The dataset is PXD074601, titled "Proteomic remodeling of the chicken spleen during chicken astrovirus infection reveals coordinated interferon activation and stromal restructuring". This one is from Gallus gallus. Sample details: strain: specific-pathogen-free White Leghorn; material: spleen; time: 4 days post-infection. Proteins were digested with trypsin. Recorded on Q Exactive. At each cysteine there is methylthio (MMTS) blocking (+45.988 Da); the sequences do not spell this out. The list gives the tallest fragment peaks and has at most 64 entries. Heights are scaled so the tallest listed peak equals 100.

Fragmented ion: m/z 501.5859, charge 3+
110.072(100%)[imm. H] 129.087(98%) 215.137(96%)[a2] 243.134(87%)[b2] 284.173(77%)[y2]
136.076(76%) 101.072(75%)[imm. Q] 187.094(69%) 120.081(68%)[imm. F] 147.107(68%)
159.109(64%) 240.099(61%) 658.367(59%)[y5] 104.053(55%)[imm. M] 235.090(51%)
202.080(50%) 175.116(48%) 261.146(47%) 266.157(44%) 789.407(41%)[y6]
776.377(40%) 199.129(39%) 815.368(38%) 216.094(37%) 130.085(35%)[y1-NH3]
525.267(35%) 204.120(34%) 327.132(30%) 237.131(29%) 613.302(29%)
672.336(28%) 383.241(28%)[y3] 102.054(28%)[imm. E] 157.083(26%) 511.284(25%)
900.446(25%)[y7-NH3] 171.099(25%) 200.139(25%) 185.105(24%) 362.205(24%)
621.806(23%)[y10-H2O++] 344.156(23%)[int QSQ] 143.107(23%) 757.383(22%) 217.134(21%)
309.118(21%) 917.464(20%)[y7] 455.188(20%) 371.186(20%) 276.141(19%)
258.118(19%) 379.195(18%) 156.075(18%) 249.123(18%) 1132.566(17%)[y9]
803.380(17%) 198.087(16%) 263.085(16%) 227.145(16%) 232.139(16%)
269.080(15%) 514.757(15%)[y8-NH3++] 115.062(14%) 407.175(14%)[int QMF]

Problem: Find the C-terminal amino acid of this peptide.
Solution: Lysine (K)

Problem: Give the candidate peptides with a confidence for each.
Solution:
1. IEQSQQMFQVHK - confident

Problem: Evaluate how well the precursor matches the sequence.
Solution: +0.7 ppm, based on a calculated m/z of 501.5855.

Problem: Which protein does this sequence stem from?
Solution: ADP ribosylation factor interacting protein 1 (ARFIP1, A0A1D5P997), residues 319 to 330.

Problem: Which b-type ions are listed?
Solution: b2.